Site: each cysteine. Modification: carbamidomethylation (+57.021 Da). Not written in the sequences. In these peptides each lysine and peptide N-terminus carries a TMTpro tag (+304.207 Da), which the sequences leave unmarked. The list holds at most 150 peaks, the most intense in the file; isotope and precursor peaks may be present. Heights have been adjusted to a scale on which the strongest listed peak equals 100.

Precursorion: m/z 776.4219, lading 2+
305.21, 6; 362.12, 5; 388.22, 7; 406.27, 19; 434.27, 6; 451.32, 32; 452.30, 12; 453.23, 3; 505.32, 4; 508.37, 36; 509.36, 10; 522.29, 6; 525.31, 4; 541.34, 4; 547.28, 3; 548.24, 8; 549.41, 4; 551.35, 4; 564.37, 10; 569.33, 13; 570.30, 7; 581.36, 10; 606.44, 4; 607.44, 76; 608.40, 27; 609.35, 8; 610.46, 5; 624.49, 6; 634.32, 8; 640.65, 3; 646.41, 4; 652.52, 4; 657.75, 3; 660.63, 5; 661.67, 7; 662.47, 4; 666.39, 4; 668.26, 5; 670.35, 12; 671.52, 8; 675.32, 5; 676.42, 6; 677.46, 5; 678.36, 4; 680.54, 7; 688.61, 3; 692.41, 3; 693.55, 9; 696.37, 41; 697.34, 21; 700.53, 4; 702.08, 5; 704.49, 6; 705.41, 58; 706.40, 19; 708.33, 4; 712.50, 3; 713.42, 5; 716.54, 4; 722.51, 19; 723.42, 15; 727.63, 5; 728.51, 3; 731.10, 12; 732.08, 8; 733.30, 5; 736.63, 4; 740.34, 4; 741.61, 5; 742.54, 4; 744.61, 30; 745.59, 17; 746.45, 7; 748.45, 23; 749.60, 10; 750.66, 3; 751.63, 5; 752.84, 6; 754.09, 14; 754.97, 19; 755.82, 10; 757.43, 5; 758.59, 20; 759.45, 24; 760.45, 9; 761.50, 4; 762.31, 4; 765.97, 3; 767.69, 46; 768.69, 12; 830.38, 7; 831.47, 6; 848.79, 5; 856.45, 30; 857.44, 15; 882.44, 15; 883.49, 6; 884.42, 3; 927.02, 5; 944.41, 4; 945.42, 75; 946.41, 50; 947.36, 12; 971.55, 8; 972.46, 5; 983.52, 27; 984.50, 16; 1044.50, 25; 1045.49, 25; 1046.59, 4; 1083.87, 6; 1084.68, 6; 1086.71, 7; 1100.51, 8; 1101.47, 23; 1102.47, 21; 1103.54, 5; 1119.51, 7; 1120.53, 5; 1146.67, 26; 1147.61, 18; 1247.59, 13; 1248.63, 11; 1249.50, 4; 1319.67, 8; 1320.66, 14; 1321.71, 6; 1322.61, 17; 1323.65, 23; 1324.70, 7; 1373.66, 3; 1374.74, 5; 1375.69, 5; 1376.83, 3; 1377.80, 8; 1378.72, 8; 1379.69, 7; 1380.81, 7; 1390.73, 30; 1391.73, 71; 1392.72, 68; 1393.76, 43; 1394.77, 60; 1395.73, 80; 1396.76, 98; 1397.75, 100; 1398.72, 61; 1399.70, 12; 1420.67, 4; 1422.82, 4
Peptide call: TYTCDVGK, probability 99%
PTMs: only the fixed ones; Molecular formula: C55[13C]14H112N12[15N]4O21S; Calculated mass: 1550.8260 Da; Precursor error: +2.1 ppm; Intensity explained: 31%; From protein: Retinol dehydrogenase 10 (RDH10, Q8IZV5); Residues: 114-121; Peptide ends: one end was not made by the enzyme
Fragment annotation:
| m/z | ion |
|---|---|
| 451.32 | y1 |
| 508.37 | y2 |
| 607.44 | y3 |
| 722.51 | y4 |
| 882.44 | y5 |
| 983.52 | y6 |
| 1146.67 | y7 |
| 406.27 | b1 |
| 569.33 | b2 |
| 670.35 | b3 |
| 830.38 | b4 |
| 945.42 | b5 |
| 1044.50 | b6 |
| 1101.47 | b7 |
| 434.27 | y1-NH3 |
| 704.49 | y4-H2O |
| 705.41 | y4-NH3 |
| 551.35 | b2-H2O |
| 541.34 | a2 |
| 767.69 | p-H2O²⁺ |
| 452.30 | y1 M+1 |
| 509.36 | y2 M+1 |
| 608.40 | y3 M+1 |
| 706.40 | y4-NH3 M+1 |
| 883.49 | y5 M+1 |
| 946.41 | b5 M+1 |
| 984.50 | y6 M+1 |
| 1147.61 | y7 M+1 |

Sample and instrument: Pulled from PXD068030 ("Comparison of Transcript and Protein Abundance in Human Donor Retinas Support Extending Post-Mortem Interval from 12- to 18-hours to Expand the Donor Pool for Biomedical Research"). The specimen is from Homo sapiens. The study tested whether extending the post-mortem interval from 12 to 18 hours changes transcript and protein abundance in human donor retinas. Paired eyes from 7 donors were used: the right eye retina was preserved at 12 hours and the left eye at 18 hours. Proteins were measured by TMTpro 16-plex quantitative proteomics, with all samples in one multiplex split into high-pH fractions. Recorded for this sample: material: retina (macular punch inferior to fovea); mixed in multiplex: post-mortem interval 12 h and 18 h, 7 donors; fraction: high pH fraction 26% acetonitrile. Enzymatic digestion was performed using trypsin. MS instrument: Orbitrap Eclipse | fragmentation: CID. Fragments were measured at unit resolution, so match them within 0.5 m/z.